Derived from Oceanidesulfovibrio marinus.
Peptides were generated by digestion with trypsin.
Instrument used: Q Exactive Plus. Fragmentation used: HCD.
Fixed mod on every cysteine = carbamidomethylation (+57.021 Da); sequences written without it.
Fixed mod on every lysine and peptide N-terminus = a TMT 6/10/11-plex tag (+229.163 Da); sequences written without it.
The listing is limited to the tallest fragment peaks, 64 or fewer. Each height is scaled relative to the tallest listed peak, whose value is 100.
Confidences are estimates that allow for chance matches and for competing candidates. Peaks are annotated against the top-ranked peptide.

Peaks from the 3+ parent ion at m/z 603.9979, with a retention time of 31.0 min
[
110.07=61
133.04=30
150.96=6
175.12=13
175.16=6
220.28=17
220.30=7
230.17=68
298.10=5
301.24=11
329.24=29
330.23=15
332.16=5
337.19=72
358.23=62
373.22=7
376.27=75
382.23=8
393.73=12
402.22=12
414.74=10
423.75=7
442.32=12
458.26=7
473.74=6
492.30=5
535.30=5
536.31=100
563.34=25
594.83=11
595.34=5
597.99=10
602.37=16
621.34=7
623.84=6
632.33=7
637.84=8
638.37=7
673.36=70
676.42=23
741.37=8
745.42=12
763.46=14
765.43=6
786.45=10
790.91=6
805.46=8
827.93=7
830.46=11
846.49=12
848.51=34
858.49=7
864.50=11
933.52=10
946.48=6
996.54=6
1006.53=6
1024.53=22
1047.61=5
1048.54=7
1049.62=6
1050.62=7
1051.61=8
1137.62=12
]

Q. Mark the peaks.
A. immonium H 110.07; immonium C(cam) 133.04; tag ion 230.17; int HC 298.10; a(1) 301.24; b(1) 329.24; y(3)^2+ 337.19; y(1) 376.27; y(4)^2+ 393.73; y(5)^2+ 473.74; b(2) 492.30; y(2) 536.31; b(3) 563.34; parent-H2O^3+ 597.99; b(9)^2+ 637.84; y(3) 673.36; b(4) 676.42; y(10)^2+ 741.37; b(5) 763.46; y(4) 786.45; b(6)-H2O 846.49; b(6) 864.50; y(5) 946.48; a(7) 996.54; b(7)-H2O 1006.53; b(7) 1024.53; b(8) 1137.62

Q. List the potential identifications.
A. VYALSTCIHCK
Confidence in the match: very high, 99%

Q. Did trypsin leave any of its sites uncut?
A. The peptide contains none.

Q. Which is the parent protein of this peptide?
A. Glutaredoxin family protein (DQK91_14915, A0A6P1ZF32), residues 14 to 24.